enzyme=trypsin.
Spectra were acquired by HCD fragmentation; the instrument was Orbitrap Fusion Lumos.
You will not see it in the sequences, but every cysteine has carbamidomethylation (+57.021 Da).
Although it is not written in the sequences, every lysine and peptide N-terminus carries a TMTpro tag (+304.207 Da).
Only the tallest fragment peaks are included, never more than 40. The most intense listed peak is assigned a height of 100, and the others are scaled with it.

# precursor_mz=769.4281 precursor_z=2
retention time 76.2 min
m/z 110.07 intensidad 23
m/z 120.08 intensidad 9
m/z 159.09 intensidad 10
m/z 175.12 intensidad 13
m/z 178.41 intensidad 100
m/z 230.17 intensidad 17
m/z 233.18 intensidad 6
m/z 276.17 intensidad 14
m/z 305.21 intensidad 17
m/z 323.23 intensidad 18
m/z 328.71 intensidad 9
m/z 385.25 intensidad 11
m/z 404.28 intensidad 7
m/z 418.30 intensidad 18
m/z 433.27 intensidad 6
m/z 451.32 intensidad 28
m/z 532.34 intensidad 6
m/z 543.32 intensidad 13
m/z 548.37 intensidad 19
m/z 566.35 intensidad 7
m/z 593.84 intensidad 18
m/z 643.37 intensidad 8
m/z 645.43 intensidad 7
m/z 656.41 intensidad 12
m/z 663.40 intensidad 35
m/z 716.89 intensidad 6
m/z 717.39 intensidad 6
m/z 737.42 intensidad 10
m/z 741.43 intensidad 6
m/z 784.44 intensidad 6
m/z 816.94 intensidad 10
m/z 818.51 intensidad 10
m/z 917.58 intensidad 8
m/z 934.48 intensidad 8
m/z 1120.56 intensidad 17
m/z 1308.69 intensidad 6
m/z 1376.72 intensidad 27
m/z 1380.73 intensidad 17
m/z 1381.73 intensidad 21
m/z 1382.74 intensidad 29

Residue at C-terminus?
Arginine (R)

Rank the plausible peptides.
#1 LWTLVSEQ[+0.9840]TR - very likely

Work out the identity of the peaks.
ion	m/z
b1	418.30
tag ion	305.21
y9	1120.56
y2	276.17
y1	175.12
b4	818.51
imm W	159.09
y8	934.48
b5	917.58

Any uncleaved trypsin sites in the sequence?
No missed cleavages.

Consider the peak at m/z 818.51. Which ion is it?
The signal at m/z 818.51 is annotated b4: the first 4 residues (LWTL), charge 1+.

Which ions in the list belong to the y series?
y1, y2, y8 and y9.

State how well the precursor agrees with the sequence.
m/z calculated: 769.4309. Resulting error: -3.6 ppm.